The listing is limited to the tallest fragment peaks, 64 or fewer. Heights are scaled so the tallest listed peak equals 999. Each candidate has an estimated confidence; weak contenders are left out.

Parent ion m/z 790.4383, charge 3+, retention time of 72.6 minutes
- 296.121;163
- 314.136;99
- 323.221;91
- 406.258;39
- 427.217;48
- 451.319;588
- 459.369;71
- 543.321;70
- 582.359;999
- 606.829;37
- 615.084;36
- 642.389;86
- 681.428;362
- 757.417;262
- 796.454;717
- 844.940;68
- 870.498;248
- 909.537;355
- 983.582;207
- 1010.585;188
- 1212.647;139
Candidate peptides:
1. (tmtpro)-THVDILNDFTLDVMK(tmtpro) (0.99)
Monoisotopic mass: 2368.2958 Da; Precursor mass error: -1.1 ppm; Share of listed intensity explained: 90%; Bonds covered: 13 of 14; Taxon: Homo sapiens; Order not shown by the fragments: N7-D8
Fragment matches:
451.319 y1
582.359 y2
681.428 y3
796.454 y4
909.537 y5
1010.585 y6
406.258 b1
543.321 b2
642.389 b3
757.417 b4
870.498 b5
983.582 b6
1212.647 b8
606.829 b8(2+)
844.940 b12(2+)

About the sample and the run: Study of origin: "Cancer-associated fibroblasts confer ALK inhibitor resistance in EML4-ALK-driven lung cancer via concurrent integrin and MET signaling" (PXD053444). The sample under study is from Homo sapiens. Digestion enzyme: trypsin. MS/MS acquired on Q Exactive.